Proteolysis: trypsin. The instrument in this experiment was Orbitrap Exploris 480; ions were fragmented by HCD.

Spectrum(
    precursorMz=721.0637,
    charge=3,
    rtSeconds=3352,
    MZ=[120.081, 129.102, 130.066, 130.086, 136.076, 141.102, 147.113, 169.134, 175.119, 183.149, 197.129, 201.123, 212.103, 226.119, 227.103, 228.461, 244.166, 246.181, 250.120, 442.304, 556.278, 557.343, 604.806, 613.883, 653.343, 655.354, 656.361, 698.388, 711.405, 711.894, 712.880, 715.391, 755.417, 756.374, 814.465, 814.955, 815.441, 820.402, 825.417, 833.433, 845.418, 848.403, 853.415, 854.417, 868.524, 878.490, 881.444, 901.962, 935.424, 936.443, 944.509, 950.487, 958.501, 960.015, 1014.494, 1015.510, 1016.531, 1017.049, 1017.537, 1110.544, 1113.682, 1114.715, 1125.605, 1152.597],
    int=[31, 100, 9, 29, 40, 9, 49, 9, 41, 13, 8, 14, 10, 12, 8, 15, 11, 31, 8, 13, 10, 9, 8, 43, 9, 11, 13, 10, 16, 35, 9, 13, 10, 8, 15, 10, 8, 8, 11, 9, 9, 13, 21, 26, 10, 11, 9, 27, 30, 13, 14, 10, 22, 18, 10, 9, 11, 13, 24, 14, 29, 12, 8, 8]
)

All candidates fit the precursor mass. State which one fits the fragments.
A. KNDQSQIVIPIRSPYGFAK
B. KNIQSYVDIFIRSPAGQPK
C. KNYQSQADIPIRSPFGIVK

C, sequence KNYQSQADIPIRSPFGIVK.

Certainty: 99%
Ions assigned: 129.10 [y1-H2O], 147.11 [y1], 613.88 [y11²⁺], 136.08 [Y immonium], 120.08 [F immonium], 246.18 [y2], 935.42 [b8], 1113.68 [y10], 130.09 [y1-NH3], 901.96 [b16²⁺], 958.50 [b17²⁺], 960.02 [y17²⁺], 814.47 [y15²⁺], 715.39 [parent-NH3³⁺], 1017.05 [y18²⁺], 226.12 [b2-NH3], 878.49 [y16²⁺], 557.34 [y10²⁺], 820.40 [b7]